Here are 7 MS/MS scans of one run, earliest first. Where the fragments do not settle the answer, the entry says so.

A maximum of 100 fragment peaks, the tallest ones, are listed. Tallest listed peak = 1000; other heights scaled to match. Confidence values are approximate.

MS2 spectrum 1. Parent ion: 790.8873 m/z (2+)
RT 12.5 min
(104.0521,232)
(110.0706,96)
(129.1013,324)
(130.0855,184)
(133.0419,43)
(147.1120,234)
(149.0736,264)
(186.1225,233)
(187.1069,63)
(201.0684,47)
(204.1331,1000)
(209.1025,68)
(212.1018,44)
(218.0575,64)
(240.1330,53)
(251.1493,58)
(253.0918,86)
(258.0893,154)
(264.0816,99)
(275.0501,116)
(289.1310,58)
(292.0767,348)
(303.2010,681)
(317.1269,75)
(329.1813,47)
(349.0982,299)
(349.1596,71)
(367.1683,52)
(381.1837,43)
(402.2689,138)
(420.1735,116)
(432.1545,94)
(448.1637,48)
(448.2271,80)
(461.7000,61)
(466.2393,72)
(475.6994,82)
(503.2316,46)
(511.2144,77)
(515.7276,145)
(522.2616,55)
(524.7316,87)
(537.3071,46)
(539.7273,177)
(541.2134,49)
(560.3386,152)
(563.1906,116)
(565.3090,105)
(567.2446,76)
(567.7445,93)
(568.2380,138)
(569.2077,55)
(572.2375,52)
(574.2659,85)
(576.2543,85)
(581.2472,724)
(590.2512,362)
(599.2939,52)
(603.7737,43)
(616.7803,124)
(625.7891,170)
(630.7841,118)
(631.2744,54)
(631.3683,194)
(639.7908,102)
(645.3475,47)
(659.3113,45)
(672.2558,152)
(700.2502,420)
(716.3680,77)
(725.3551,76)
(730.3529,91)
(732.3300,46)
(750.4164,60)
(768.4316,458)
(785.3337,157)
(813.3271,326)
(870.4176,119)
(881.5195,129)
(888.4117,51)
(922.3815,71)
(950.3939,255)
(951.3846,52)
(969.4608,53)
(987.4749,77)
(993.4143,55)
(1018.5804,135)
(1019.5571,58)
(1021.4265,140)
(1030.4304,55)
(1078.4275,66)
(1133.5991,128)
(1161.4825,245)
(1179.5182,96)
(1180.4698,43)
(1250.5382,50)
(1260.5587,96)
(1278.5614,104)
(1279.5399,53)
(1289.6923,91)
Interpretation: MC(cam)GVDHIHAGTVVGK
Certainty: near certain
Molecular formula: C66H109N21O20S2
Theoretical neutral mass: 1579.7599 Da
Bonds covered: 14 of 14
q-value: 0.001
From protein: Ribulose bisphosphate carboxylase large chain (rbcL, Q9TK52)
Location: 323-337
Protein's organism: Phaeodactylum tricornutum
Neutral mass: 1579.760 Da
Marked peaks: y1 at 147.1120; y2 at 204.1331; y3 at 303.2010; y4 at 402.2689; y6 at 560.3386; y7 at 631.3683; y8 at 768.4316; y9 at 881.5195; y10 at 1018.5804; y11 at 1133.5991; y13 at 1289.6923; y13(2+) at 645.3475; y14(2+) at 725.3551; b2 at 292.0767; b3 at 349.0982; b4 at 448.1637; b5 at 563.1906; b6 at 700.2502; b7 at 813.3271; b8 at 950.3939; b8(2+) at 475.6994; b9 at 1021.4265; b9(2+) at 511.2144; b10(2+) at 539.7273; b11(2+) at 590.2512; b12 at 1278.5614; b12(2+) at 639.7908; y1-18 at 129.1013; y1-17 at 130.0855; y2-18 at 186.1225; y2-17 at 187.1069; y8-18 at 750.4164; b11-18 at 1161.4825; b11-18(2+) at 581.2472; b12-18 at 1260.5587; b12-18(2+) at 630.7841; a2 at 264.0816; a4 at 420.1735; a6 at 672.2558; a7 at 785.3337; HA internal at 209.1025; C(cam)G internal at 218.0575; HI internal at 251.1493; DH internal at 253.0918; C(cam)GV internal at 317.1269; AGTV internal at 329.1813; HAGT internal at 367.1683; C(cam)GVD internal at 432.1545; DHIH internal at 503.2316; imm. M at 104.0521; imm. H at 110.0706; imm. C(cam) at 133.0419

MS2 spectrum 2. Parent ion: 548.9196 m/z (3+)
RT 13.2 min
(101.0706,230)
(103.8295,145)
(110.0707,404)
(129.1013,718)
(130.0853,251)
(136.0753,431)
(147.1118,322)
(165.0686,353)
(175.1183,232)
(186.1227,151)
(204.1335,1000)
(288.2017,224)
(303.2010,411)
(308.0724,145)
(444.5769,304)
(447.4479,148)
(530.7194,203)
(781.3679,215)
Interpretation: unidentified
Neutral mass: 1643.737 Da

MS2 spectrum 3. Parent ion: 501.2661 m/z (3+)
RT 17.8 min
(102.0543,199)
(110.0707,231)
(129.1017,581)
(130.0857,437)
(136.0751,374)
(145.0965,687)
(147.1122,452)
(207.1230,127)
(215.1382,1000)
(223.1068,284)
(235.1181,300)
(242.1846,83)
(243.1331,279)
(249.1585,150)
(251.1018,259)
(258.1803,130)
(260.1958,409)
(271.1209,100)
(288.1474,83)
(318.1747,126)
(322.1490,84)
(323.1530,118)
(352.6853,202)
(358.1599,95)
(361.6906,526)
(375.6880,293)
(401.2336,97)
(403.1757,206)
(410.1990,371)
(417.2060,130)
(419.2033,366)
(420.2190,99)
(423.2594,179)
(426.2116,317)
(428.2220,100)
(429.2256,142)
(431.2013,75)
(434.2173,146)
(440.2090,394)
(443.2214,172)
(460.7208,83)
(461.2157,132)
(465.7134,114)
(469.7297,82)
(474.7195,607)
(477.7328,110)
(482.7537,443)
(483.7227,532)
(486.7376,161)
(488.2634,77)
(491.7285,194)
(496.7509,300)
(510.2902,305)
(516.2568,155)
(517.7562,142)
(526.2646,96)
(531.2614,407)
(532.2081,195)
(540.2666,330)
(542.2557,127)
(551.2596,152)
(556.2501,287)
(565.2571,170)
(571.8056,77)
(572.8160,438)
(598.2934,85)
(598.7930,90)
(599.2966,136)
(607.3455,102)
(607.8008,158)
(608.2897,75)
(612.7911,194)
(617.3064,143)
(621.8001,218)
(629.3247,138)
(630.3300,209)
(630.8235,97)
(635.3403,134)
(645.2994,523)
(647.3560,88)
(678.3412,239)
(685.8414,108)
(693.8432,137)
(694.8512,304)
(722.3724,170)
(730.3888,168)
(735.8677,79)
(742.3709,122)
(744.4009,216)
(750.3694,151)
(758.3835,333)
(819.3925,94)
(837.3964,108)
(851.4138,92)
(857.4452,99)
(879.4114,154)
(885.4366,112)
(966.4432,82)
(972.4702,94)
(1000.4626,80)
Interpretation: LEDMRIPHSYLK
Certainty: near certain
Molecular formula: C67H108N18O19S
Theoretical neutral mass: 1500.7759 Da
Bonds covered: 10 of 11
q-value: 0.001
From protein: Ribulose bisphosphate carboxylase large chain (rbcL, Q9TK52)
Location: 139-150
Protein's organism: Phaeodactylum tricornutum
Neutral mass: 1500.776 Da
Marked peaks: y1 at 147.1122; y2 at 260.1958; y3 at 423.2594; y4 at 510.2902; y6 at 744.4009; y9(2+) at 572.8160; y10(2+) at 630.3300; y11(2+) at 694.8512; b2 at 243.1331; b3 at 358.1599; b5 at 645.2994; b5(2+) at 323.1530; b6 at 758.3835; b7(2+) at 428.2220; b8(2+) at 496.7509; b9(2+) at 540.2666; b10(2+) at 621.8001; b11(2+) at 678.3412; y1-18 at 129.1017; y1-17 at 130.0857; y2-18 at 242.1846; y11-18(2+) at 685.8414; b9-18(2+) at 531.2614; b10-18(2+) at 612.7911; a2 at 215.1382; a5 at 617.3064; a6 at 730.3888; PHS internal at 322.1490; MRI internal at 401.2336; DMR internal at 403.1757; DMRI internal at 516.2568; PHSYL internal at 598.2934; imm. E at 102.0543; imm. H at 110.0707; imm. Y at 136.0751

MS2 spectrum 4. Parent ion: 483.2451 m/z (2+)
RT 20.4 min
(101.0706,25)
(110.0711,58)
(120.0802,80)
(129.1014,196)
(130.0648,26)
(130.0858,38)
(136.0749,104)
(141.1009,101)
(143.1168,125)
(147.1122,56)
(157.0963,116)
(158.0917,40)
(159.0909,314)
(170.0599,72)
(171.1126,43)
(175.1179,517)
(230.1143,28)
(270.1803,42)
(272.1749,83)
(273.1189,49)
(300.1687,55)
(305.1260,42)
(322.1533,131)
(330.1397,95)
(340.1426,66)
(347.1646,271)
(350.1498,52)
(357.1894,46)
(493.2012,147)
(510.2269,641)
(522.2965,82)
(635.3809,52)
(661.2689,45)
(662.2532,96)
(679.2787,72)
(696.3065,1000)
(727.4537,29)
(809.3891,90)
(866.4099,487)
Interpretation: VGIWYGDR
Certainty: near certain
Molecular formula: C45H64N12O12
Theoretical neutral mass: 964.4767 Da
Bonds covered: 6 of 7
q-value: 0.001
From protein: NmrA-like domain-containing protein (PHATRDRAFT_49151, B7G9N5)
Location: 57-64
Protein's organism: Phaeodactylum tricornutum
Neutral mass: 964.476 Da
Marked peaks: y1 at 175.1179; y3 at 347.1646; y4 at 510.2269; y5 at 696.3065; y6 at 809.3891; y7 at 866.4099; b2 at 157.0963; b3 at 270.1803; y1-17 at 158.0917; y2-17 at 273.1189; y3-17 at 330.1397; y4-17 at 493.2012; y5-17 at 679.2787; y5-17(2+) at 340.1426; a2 at 129.1014; GI-28 internal at 143.1168; GI internal at 171.1126; IW-28 internal at 272.1749; IW internal at 300.1687; WY-28 internal at 322.1533; WY internal at 350.1498; GIW internal at 357.1894; imm. Y at 136.0749; imm. W at 159.0909

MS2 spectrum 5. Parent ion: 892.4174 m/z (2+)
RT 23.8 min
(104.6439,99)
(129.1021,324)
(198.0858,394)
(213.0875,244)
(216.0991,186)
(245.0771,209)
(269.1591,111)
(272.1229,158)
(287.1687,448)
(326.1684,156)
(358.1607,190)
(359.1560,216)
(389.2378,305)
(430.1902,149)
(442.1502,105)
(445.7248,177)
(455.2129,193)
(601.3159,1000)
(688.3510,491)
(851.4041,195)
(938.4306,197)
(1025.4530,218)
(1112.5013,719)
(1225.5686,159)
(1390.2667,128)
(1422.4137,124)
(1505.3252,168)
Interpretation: ASGVDELSSSYSPDLEK
Certainty: near certain
Molecular formula: C75H118N18O32
Theoretical neutral mass: 1782.8160 Da
Bonds covered: 10 of 16
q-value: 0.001
From protein: NmrA-like domain-containing protein (PHATRDRAFT_49151, B7G9N5)
Location: 303-319
Protein's organism: Phaeodactylum tricornutum
Neutral mass: 1782.820 Da
Marked peaks: y3 at 389.2378; y5 at 601.3159; y6 at 688.3510; y7 at 851.4041; y8 at 938.4306; y9 at 1025.4530; y10 at 1112.5013; y11 at 1225.5686; b3 at 216.0991; b5 at 430.1902; y1-18 at 129.1021; b3-18 at 198.0858; PD internal at 213.0875; DE internal at 245.0771; GVD internal at 272.1229; PDL internal at 326.1684; DEL internal at 358.1607; SGVD internal at 359.1560; PDLE internal at 455.2129

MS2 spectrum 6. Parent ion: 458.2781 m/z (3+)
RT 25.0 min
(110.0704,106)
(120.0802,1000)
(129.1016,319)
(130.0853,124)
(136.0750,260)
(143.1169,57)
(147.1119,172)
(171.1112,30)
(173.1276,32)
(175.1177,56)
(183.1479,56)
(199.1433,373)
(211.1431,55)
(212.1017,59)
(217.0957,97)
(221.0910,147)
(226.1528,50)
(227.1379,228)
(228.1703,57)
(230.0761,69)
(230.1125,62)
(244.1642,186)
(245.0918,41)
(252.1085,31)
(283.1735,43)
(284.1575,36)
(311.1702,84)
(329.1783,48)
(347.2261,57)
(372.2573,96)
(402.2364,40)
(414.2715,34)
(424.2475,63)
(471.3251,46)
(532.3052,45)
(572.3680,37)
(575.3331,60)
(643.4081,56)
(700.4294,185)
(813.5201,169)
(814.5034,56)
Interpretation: none found
Neutral mass: 1371.812 Da

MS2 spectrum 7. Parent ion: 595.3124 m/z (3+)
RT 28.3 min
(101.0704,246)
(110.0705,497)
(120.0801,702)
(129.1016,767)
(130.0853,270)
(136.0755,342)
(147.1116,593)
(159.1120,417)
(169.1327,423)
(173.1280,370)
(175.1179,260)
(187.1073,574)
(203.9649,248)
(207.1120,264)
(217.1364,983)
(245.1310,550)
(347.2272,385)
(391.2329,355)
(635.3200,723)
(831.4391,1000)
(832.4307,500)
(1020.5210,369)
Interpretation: unknown
Neutral mass: 1782.915 Da

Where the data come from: In terms of species, the sample is from Phaeodactylum tricornutum CCAP 1055/1. Mid-log cultures (optionally DSP-crosslinked) lysed with glass beads; soluble fraction immunoprecipitated with anti-Rubisco on Protein A resin; SDS elution, concentrated in blocking SDS gel, in-gel digestion; LC-MS/MS on Q Exactive. Conditions of this sample: strain: CCAP 1055/1; material: cells, soluble lysate fraction; extract: anti-Rubisco co-immunoprecipitation; treatment: DSP crosslinking. Enzyme: trypsin. Precursors were fragmented using HCD; instrument: Q Exactive.